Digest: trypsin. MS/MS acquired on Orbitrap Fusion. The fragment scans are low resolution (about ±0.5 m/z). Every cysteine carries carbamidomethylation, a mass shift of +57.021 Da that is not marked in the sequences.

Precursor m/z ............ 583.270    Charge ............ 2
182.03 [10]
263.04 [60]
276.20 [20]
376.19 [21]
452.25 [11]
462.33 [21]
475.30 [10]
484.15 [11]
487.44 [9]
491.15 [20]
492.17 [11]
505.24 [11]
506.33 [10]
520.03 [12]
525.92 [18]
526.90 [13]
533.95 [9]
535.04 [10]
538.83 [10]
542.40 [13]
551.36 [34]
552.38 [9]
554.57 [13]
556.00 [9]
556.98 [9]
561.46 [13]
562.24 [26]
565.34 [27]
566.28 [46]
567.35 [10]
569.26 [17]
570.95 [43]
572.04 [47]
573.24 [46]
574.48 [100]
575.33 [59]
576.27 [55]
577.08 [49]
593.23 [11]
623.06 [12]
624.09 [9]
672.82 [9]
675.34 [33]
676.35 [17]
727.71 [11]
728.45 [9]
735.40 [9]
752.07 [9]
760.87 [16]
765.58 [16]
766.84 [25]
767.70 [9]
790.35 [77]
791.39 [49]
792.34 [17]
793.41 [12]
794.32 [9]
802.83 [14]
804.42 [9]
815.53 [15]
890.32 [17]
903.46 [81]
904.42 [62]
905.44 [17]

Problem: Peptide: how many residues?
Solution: The peptide is 9 residues long.

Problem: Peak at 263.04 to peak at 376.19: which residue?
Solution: The spacing of 113.15 matches leucine or isoleucine (L/I), whose residue mass is 113.08.

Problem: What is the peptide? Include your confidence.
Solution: DM(+15.99)IDVNWTR [confident, 99%]

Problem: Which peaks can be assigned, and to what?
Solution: 276.20 -> y2 | 462.33 -> y3 | 576.27 -> y4 | 675.34 -> y5 | 790.35 -> y6 | 903.46 -> y7 | 452.25 -> y7²⁺ | 525.92 -> y8²⁺ | 263.04 -> b2 | 376.19 -> b3 | 491.15 -> b4 | 890.32 -> b7 | 574.48 -> parent-H2O²⁺ | 676.35 -> y5+i | 791.39 -> y6+i

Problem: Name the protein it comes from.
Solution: Ferredoxin--nitrite reductase, chloroplastic (KP509_19G051000, A0A8T2SM98), residues 414 to 422.

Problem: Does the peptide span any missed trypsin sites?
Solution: Count: 0.